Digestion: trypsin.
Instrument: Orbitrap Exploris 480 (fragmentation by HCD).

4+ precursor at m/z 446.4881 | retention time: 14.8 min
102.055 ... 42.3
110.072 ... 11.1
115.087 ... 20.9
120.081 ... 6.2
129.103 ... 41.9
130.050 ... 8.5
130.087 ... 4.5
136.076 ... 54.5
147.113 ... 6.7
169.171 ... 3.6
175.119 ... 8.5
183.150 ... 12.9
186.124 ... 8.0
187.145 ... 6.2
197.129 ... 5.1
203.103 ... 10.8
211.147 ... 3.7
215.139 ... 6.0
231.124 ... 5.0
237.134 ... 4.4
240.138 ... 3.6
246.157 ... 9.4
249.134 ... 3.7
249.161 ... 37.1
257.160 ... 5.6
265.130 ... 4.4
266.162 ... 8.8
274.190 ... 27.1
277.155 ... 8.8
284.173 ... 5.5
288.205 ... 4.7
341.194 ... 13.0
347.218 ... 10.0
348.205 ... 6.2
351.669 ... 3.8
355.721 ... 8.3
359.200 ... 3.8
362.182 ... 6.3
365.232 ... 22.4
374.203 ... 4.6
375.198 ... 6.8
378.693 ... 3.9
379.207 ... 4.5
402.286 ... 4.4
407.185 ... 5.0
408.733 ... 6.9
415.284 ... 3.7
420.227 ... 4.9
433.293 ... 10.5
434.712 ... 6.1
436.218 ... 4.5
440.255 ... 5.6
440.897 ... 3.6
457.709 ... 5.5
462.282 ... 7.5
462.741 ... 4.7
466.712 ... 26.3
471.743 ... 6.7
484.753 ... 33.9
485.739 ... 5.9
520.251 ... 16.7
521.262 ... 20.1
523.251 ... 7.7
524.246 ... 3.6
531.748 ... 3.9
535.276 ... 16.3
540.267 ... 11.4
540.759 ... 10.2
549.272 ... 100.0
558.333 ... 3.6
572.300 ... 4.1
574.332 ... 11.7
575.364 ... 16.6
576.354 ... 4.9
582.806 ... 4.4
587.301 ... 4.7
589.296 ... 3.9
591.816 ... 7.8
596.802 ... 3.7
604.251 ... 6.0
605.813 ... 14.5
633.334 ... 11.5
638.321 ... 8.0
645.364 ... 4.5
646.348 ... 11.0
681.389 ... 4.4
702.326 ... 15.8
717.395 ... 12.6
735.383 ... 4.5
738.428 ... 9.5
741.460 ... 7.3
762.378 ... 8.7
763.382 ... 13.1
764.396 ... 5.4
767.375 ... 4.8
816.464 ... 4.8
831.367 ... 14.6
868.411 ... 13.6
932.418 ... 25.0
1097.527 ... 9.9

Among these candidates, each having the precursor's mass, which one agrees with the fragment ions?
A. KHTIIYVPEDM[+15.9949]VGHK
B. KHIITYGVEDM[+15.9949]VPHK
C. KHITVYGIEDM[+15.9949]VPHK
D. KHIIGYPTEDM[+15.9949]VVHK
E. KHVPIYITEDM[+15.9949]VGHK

E, i.e. KHVPIYITEDM[+15.9949]VGHK.

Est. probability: 99%
Assigned peaks: 102.055 is imm(E) | 110.072 is imm(H) | 129.103 is y1-H2O | 130.087 is y1-NH3 | 136.076 is imm(Y) | 147.113 is y1 | 249.134 is b2-NH3 | 266.162 is b2 | 284.173 is y2 | 341.194 is y3 | 347.218 is b3-H2O | 348.205 is b3-NH3 | 351.669 is y6²⁺ | 365.232 is b3 | 407.185 is y7-H2O²⁺ | 434.712 is y8-CH4SO²⁺ | 440.255 is y4 | 457.709 is y8-H2O²⁺ | 462.282 is b4 | 466.712 is y8²⁺ | 523.251 is y9²⁺ | 558.333 is b5-NH3 | 575.364 is b5 | 587.301 is y5 | 702.326 is y6 | 738.428 is b6 | 767.375 is y7-CH4SO | 831.367 is y7 | 932.418 is y8